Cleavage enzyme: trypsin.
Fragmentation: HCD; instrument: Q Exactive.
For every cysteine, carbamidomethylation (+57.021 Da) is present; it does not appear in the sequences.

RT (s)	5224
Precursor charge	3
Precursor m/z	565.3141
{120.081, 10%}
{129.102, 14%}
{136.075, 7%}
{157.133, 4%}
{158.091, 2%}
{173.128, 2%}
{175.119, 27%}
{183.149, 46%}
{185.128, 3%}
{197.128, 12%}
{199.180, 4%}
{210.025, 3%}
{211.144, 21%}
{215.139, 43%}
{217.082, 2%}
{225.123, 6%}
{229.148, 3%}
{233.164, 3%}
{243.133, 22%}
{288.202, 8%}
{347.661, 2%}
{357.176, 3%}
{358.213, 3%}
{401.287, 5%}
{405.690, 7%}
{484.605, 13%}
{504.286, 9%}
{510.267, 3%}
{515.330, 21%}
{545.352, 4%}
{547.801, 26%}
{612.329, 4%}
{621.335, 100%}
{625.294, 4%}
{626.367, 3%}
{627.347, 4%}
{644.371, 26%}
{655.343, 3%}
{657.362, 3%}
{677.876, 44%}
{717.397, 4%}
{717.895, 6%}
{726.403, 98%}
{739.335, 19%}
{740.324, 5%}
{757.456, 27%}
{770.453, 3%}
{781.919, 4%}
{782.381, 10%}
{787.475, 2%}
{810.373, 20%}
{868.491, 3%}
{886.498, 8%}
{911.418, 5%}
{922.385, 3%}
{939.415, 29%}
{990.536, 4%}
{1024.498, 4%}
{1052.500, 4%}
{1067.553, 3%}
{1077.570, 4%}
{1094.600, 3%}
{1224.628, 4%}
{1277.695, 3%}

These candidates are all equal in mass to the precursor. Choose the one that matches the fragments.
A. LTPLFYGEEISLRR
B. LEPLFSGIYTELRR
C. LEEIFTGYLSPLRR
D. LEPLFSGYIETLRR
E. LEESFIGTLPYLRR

D, peptide LEPLFSGYIETLRR. Matches among the b and y ions: 2 for A, 8 for B, 3 for C, 10 for D and 3 for E.

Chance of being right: 0.99
Peak assignments:
- 621.335: y10²⁺
- 726.403: y12²⁺
- 183.149: internal-PL-CO
- 677.876: y11²⁺
- 215.139: a2
- 175.119: y1
- 547.801: y9²⁺
- 243.133: b2
- 211.144: internal-PL
- 484.605: y12³⁺
- 120.081: F immonium
- 504.286: y8²⁺
- 136.075: Y immonium
- 717.895: y12-NH3²⁺
- 225.123: b2-H2O
- 1077.570: y9-NH3
- 545.352: y4
- 781.919: y13-H2O²⁺
- 1224.628: y10-NH3
- 612.329: y10-H2O²⁺
- 717.397: y12-H2O²⁺
- 990.536: y8-NH3
- 358.213: internal-PLF
- 657.362: y5-NH3
- 770.453: y6-NH3
- 1094.600: y9
- 787.475: y6
- 158.091: y1-NH3